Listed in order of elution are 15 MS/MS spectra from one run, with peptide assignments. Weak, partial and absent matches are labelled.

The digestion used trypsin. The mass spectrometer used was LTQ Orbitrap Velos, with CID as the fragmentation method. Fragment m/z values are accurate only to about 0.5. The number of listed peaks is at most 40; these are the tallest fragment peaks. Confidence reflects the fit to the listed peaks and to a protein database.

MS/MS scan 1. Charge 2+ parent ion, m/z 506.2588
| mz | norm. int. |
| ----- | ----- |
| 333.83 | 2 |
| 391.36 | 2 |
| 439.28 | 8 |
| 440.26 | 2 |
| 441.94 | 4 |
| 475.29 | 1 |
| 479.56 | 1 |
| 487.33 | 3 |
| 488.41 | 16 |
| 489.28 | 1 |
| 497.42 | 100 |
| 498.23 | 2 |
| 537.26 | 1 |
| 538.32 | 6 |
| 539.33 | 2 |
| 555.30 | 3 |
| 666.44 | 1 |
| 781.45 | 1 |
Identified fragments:
333.83	y5 2+
439.28	y3
440.26	y3 isotope
441.94	y7 2+
497.42	precursor-H2O 2+
538.32	y4
539.33	y4 isotope
555.30	b5-H2O
Putative peptide: ETDKVYTR, probability 95%
Monoisotopic mass: 1010.5033 Da
Intensity explained: 81%
Precursor neutral mass: 1010.503 Da
Order not fixed by the main ion series: T2-D3, Y6-R8

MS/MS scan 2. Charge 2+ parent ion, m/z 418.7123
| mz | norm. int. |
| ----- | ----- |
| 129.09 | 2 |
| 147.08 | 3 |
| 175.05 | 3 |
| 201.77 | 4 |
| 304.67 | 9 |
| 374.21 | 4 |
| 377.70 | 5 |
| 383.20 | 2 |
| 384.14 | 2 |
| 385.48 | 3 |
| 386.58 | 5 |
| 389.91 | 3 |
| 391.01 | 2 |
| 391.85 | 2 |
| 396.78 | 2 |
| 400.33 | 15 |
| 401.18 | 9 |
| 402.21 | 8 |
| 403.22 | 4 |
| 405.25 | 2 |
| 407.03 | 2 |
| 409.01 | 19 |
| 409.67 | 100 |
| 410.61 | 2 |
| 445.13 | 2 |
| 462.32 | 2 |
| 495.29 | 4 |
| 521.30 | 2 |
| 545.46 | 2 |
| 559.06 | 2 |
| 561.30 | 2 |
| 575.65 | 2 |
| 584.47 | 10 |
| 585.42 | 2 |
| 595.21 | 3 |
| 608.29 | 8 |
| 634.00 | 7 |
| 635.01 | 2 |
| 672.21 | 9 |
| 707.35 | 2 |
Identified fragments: none made
Putative peptide: no peptide assigned
Precursor neutral mass: 835.410 Da

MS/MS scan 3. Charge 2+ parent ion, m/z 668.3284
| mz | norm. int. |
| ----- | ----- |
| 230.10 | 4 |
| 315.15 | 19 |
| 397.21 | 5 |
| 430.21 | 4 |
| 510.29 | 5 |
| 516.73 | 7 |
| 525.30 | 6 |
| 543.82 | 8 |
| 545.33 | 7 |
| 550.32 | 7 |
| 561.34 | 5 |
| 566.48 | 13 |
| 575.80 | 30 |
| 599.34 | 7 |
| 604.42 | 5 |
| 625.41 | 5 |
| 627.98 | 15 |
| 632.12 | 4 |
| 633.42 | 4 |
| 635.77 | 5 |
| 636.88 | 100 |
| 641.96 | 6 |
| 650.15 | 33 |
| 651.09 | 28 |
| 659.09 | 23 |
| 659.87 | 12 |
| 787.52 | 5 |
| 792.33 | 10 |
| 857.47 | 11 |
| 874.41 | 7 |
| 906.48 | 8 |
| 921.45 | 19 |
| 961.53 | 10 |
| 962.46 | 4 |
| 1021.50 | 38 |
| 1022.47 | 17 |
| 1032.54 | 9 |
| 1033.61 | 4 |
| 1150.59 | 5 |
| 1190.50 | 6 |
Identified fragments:
315.15	y3
430.21	y4
516.73	y10 2+
545.33	y5
566.48	y11 2+
659.09	precursor-H2O 2+
857.47	y8-NH3
874.41	y8
906.48	b9
961.53	y9
962.46	y9 isotope
1021.50	b10
1022.47	b10 isotope
1032.54	y10
1033.61	y10 isotope
Putative peptide: GFVASNSKDDPAK, probability 95%
Monoisotopic mass: 1334.6466 Da
Intensity explained: 35%
Precursor neutral mass: 1334.642 Da
Order not fixed by the main ion series: G1-F2, N6-K8, P11-K13

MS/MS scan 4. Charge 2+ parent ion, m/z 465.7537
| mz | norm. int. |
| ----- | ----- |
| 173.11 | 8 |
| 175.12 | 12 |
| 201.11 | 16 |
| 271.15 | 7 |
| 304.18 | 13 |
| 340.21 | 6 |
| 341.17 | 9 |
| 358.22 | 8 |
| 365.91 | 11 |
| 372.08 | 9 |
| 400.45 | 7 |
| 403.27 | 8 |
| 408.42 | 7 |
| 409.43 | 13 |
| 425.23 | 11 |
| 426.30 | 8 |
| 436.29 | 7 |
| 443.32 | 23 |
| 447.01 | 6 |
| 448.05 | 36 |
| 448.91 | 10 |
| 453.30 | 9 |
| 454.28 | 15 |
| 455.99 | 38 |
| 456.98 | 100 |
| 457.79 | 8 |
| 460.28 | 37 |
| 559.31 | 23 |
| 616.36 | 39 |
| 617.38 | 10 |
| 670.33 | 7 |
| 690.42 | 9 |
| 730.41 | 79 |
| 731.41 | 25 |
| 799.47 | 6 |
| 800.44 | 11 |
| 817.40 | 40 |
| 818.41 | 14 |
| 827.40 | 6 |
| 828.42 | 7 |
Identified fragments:
173.11	a2
175.12	y1
201.11	b2
271.15	y5-H2O 2+
304.18	y2
365.91	y7 2+
372.08	b4
403.27	y3
409.43	y8 2+
443.32	y4-NH3 or a5
453.30	b5-H2O
454.28	b5-NH3
456.98	precursor-H2O 2+
460.28	y4
559.31	y5
616.36	y6
617.38	y6 isotope
730.41	y7
731.41	y7 isotope
799.47	y8-H2O
800.44	y8-NH3
817.40	y8
818.41	y8 isotope
Putative peptide: ISNGVGVER, probability 99%
Monoisotopic mass: 929.4930 Da
Intensity explained: 74%
Precursor neutral mass: 929.493 Da
Order not fixed by the main ion series: none

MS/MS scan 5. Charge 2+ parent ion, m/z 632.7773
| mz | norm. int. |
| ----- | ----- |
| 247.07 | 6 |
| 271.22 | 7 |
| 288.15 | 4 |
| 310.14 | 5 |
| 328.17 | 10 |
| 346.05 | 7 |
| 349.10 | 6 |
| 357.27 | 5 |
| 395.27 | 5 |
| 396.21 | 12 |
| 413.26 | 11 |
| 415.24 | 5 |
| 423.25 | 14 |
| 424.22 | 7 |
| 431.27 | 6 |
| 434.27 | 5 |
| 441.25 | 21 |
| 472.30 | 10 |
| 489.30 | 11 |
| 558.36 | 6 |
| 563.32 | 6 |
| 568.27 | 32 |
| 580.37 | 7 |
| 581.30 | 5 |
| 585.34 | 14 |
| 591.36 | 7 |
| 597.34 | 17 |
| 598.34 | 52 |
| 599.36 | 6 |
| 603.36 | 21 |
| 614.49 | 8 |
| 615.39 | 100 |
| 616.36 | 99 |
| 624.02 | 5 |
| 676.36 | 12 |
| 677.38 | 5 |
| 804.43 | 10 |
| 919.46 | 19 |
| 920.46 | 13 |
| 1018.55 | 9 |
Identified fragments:
247.07	b2
328.17	b3-H2O
346.05	b3
434.27	y4
558.36	y10-H2O 2+
624.02	precursor-H2O 2+
676.36	y6
677.38	y6 isotope
804.43	y7
919.46	y8
920.46	y8 isotope
1018.55	y9
Putative peptide: MDVDQNQDTAK, probability 90%
Monoisotopic mass: 1263.5401 Da
Intensity explained: 17%
Precursor neutral mass: 1263.540 Da
Order not fixed by the main ion series: M1-D2, N6-Q7, D8-K11

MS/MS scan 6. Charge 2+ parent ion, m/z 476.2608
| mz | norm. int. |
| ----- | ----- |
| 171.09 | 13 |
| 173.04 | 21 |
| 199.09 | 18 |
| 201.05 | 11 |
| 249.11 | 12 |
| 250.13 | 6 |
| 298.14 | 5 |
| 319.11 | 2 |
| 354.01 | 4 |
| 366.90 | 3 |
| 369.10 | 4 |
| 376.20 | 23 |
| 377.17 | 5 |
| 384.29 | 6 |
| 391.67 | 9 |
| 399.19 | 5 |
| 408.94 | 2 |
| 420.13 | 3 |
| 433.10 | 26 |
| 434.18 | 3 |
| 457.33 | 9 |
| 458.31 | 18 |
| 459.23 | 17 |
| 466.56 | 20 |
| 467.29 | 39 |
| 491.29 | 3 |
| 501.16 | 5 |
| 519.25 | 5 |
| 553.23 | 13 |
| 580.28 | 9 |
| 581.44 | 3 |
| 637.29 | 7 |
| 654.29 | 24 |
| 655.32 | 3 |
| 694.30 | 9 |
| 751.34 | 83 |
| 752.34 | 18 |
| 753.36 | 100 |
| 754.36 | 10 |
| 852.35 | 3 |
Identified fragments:
171.09	a2
199.09	b2
249.11	y4 2+
298.14	b3
399.19	b4
467.29	precursor-H2O 2+
553.23	y5
637.29	y6-NH3
654.29	y6
655.32	y6 isotope
753.36	y7
754.36	y7 isotope
852.35	y8
Putative peptide: VVVTGYADK, probability 85%
Monoisotopic mass: 950.5073 Da
Intensity explained: 43%
Precursor neutral mass: 950.507 Da
Order not fixed by the main ion series: Y6-K9

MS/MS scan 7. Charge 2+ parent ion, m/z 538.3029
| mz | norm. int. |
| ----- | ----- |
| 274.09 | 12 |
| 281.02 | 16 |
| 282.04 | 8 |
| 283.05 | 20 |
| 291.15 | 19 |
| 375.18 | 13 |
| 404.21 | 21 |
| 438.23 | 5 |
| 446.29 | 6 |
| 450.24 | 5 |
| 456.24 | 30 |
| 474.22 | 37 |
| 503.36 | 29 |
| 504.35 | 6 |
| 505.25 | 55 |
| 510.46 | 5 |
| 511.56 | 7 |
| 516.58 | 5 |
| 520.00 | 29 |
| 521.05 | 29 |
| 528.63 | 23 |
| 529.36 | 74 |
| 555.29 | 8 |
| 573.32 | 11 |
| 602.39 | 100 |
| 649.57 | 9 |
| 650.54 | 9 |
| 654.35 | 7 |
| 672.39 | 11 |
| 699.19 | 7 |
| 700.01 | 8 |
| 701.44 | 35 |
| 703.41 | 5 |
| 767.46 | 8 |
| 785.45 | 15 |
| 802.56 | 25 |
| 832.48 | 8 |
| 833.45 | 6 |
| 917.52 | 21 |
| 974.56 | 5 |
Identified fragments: none made
Putative peptide: unassigned
Precursor neutral mass: 1074.591 Da

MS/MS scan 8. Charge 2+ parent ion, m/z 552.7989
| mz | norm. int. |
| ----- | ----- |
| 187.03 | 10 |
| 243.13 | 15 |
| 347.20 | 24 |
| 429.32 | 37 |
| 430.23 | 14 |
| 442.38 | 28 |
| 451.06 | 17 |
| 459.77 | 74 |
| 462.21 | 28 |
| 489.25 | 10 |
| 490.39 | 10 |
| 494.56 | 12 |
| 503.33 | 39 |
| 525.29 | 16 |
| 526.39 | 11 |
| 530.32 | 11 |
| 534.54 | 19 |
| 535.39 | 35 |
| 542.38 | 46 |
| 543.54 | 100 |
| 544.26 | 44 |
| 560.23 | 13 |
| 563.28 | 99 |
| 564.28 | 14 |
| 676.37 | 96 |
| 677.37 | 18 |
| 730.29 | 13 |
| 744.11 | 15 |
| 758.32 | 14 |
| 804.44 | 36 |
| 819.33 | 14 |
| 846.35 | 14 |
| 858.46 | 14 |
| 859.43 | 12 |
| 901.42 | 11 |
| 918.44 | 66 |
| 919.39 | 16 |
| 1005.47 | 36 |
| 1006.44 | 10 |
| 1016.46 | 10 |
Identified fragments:
187.03	b2
243.13	y2-NH3
347.20	y3
429.32	b4
430.23	b4 isotope
459.77	y8 2+
462.21	y4
503.33	y9 2+
525.29	b5-NH3
542.38	b5
543.54	precursor-H2O 2+
563.28	y5
564.28	y5 isotope
676.37	y6
677.37	y6 isotope
758.32	b7
804.44	y7
901.42	y8-NH3
918.44	y8
919.39	y8 isotope
1005.47	y9
1006.44	y9 isotope
Putative peptide: VSNQITDSLK, probability 99%
Monoisotopic mass: 1103.5823 Da
Intensity explained: 73%
Precursor neutral mass: 1103.583 Da
Order not fixed by the main ion series: S8-K10

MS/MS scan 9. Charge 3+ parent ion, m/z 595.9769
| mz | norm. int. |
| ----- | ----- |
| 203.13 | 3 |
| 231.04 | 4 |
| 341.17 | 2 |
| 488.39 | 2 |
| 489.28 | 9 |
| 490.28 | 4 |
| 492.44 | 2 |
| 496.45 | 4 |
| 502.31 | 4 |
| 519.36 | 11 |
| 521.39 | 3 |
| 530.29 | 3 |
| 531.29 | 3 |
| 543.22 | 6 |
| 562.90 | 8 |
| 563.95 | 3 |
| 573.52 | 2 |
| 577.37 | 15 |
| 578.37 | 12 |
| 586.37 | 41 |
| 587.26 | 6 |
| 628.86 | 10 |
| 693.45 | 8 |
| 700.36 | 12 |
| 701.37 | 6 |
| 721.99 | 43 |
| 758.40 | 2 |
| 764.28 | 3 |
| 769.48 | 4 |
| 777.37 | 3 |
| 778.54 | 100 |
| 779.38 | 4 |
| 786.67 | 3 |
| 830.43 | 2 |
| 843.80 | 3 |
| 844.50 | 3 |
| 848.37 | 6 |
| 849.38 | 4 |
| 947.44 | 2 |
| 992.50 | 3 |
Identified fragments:
203.13	a2
231.04	b2
502.31	a5
519.36	y15 3+
521.39	y10 2+
530.29	b5
543.22	y5
562.90	y16 3+
628.86	y12 2+
693.45	y13 2+
721.99	y14 2+
758.40	y7
778.54	y15 2+
Putative peptide: VMLGETNPADSKPGTIR, probability 99%
Monoisotopic mass: 1784.9091 Da
Intensity explained: 56%
Precursor neutral mass: 1784.909 Da
Order not fixed by the main ion series: T6-N7, P8-D10, S11-K12, P13-R17

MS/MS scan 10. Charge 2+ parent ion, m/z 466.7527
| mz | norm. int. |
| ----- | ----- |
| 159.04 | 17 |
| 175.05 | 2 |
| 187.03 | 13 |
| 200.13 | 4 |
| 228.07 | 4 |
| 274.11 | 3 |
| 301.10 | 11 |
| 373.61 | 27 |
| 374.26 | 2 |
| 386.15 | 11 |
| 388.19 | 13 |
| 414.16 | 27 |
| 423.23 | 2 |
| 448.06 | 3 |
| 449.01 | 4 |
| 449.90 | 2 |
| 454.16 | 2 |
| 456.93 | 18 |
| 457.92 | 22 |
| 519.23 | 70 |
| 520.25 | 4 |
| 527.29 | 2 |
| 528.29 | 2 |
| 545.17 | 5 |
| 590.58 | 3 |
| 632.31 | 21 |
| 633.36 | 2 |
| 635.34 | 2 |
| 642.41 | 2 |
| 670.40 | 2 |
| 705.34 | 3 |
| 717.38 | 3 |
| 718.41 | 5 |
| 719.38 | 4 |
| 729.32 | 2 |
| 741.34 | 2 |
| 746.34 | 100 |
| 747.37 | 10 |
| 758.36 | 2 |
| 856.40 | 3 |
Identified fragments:
159.04	a2
175.05	y1
187.03	b2
274.11	y2
301.10	b3
373.61	y6 2+
386.15	a4
388.19	y3
414.16	b4
423.23	y7 2+
457.92	precursor-H2O 2+
519.23	y4
520.25	y4 isotope
527.29	b5-H2O
545.17	b5
632.31	y5
633.36	y5 isotope
729.32	y6-NH3
741.34	b7-NH3
746.34	y6
747.37	y6 isotope
758.36	b7
Putative peptide: SVNIMNVR, probability 98%
Monoisotopic mass: 931.4909 Da
Intensity explained: 85%
Precursor neutral mass: 931.491 Da
Order not fixed by the main ion series: none

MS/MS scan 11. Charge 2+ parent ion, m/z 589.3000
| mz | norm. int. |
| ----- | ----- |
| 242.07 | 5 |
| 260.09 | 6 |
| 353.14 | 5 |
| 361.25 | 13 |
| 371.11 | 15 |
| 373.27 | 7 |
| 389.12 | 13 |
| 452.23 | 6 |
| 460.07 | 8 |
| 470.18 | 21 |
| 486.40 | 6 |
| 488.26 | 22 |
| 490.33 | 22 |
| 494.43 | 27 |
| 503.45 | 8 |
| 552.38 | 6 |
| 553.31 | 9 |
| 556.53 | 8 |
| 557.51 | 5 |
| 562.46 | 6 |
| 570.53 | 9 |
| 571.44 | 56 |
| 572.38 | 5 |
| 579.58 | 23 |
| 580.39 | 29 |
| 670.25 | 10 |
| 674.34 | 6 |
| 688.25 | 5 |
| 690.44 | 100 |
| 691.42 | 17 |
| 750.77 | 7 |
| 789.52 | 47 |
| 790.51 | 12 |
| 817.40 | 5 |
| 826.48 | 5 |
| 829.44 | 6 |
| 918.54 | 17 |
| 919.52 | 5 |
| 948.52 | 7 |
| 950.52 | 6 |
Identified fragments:
242.07	b3-H2O
260.09	b3
361.25	y3
371.11	b4-H2O
389.12	b4
460.07	y8 2+
470.18	b5-H2O
488.26	b5
490.33	y4
494.43	y9-H2O 2+
503.45	y9 2+
580.39	precursor-H2O 2+
670.25	b7-H2O
688.25	b7
690.44	y6
691.42	y6 isotope
789.52	y7
790.51	y7 isotope
817.40	b8
918.54	y8
919.52	y8 isotope
Putative peptide: DGSEVTVETLK, probability 95%
Monoisotopic mass: 1176.5874 Da
Intensity explained: 68%
Precursor neutral mass: 1176.585 Da
Order not fixed by the main ion series: D1-G2, T6-V7, T9-K11

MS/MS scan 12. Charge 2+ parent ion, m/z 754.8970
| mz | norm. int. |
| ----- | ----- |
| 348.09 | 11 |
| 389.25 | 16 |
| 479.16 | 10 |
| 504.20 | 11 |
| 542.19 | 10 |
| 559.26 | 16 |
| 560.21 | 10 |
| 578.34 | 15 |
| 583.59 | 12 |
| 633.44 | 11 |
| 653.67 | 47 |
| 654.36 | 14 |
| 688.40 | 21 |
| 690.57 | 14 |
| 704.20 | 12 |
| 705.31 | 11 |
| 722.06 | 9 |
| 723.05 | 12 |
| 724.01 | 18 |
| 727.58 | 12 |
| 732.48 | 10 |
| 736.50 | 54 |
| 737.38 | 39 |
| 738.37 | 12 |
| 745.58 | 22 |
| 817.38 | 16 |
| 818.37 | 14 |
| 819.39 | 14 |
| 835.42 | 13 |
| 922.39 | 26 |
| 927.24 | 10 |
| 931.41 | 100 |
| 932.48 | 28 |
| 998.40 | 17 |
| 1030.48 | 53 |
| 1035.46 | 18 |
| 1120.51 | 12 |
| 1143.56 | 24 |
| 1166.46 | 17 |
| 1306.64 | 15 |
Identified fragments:
348.09	b3-H2O
389.25	y3
479.16	b4
542.19	y5-NH3
559.26	y5
578.34	b5
653.67	y11 2+
688.40	y6
817.38	y7
922.39	a8
931.41	y8
932.48	y8 isotope
1030.48	y9
1120.51	b10
1143.56	y10
1306.64	y11
Putative peptide: TTYLVNEEGIIEK, probability 50%; alternatively TTYLVNEEGLIEK, probability 50%
Precursor neutral mass: 1507.779 Da

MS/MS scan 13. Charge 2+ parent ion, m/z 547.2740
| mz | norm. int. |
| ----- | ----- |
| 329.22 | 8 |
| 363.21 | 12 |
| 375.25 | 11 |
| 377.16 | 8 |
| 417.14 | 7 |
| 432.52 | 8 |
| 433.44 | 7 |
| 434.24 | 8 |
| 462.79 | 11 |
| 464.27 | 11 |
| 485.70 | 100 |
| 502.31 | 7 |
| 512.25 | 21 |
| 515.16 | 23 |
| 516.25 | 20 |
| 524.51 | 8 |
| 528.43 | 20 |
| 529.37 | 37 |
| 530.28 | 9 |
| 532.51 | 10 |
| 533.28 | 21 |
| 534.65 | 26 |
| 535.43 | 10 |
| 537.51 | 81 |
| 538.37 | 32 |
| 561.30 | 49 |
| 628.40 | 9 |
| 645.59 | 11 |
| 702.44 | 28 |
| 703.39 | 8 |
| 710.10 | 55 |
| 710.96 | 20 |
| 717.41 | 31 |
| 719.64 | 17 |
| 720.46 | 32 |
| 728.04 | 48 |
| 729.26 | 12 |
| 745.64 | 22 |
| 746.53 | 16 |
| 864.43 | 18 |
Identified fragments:
375.25	y3
377.16	b3
417.14	b4-NH3
434.24	b4
515.16	b5-H2O
533.28	b5
561.30	y4
717.41	y6
864.43	y7
Putative peptide: DNFGVWSIR, probability 80%
Precursor neutral mass: 1092.533 Da

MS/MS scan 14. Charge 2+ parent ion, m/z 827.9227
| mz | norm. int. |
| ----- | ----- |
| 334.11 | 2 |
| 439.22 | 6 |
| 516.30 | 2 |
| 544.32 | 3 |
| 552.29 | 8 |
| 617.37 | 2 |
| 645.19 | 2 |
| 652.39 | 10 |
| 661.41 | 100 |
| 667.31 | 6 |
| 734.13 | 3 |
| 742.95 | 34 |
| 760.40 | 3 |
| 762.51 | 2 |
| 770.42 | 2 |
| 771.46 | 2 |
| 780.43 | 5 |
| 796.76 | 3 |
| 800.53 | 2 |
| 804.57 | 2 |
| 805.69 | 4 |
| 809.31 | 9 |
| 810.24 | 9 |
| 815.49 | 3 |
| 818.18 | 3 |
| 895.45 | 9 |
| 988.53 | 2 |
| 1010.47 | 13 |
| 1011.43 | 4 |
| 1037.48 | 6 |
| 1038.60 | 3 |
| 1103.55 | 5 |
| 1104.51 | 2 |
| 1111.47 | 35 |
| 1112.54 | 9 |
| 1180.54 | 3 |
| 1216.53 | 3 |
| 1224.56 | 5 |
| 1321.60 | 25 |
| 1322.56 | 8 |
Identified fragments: none made
Putative peptide: unassigned
Precursor neutral mass: 1653.831 Da

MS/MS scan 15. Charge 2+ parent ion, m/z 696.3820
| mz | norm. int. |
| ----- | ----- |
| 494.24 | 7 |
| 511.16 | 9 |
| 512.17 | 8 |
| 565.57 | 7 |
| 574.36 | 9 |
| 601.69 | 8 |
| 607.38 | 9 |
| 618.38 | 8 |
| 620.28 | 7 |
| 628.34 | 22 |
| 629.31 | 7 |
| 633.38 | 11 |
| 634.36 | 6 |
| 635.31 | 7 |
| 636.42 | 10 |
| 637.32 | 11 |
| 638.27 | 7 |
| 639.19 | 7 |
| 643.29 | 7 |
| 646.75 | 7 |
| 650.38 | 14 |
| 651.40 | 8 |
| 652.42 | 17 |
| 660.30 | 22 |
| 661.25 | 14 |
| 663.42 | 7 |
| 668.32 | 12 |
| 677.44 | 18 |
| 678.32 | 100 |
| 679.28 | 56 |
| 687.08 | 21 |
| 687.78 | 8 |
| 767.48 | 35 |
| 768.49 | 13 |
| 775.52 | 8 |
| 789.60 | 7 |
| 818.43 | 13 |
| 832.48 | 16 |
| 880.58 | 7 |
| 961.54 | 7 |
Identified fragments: none made
Putative peptide: none found
Precursor neutral mass: 1390.749 Da